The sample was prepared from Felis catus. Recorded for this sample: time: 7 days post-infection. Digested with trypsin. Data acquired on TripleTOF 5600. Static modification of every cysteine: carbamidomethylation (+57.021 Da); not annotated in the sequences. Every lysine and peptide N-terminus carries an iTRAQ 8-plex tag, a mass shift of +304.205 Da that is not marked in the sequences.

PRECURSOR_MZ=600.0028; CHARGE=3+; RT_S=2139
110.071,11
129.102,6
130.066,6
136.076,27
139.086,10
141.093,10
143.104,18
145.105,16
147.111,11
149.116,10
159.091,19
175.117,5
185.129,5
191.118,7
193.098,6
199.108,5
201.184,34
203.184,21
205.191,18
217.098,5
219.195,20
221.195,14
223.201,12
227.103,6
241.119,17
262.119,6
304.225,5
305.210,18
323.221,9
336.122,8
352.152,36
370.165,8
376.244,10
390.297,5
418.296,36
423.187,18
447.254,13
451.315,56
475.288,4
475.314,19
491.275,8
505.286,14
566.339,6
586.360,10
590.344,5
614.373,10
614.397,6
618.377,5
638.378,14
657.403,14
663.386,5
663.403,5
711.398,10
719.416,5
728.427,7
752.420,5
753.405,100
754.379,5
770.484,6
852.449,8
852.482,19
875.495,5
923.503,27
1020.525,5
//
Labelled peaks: 136.08 is Imm-Y | 305.21 is intact tag | 390.30 is a1 | 418.30 is b1 | 451.32 is y1 | 475.31 is b2 | 614.37 is y2 | 638.38 is b3 | 711.40 is y3-17 | 728.43 is y3 | 753.41 is b4 | 852.48 is b5 | 875.50 is y4 | 923.50 is b6
Top candidate: LGYDVAFNYK, 0.99
Modified residues: only the fixed ones | Precursor error: -3.2 ppm | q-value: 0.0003 | From protein: Prostaglandin reductase 1 (PTGR1, A0ABI7WG65) | Protein positions: 218-227 | Precursor neutral mass: 1796.987 Da